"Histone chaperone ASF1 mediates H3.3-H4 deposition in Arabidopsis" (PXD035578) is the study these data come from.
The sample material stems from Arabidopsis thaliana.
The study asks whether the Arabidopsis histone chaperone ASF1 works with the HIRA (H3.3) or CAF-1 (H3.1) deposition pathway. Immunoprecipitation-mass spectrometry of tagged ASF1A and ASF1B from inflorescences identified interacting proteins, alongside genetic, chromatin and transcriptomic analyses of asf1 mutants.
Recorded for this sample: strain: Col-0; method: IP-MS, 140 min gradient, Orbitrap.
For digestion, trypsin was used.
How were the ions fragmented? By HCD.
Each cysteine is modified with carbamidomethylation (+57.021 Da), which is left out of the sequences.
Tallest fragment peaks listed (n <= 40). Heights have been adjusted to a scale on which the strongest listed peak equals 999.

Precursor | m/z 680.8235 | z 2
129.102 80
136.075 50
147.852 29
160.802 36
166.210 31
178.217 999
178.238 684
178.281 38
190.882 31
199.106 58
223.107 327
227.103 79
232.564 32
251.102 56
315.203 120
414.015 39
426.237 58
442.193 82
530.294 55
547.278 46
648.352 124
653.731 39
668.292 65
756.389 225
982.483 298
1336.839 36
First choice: SYQPEPESQPAK
P(correct): 90%
PTMs: none
Molecular formula: C59H89N15O22
Monoisotopic mass: 1359.6307 Da
Intensity explained: 38%
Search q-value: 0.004
Precursor neutral mass: 1359.632 Da
Order not fixed by the main ion series: S1-Y2, P4-E5, P6-E7, S8-Q9, P10-K12
Annotation:
a2: 223.107
y9: 982.483
y7: 756.389
y3: 315.203
int PESQ: 442.193
y1-H2O: 129.102
int PEPESQ: 668.292
y4-NH3: 426.237
b2: 251.102
y5: 530.294
Y immonium: 136.075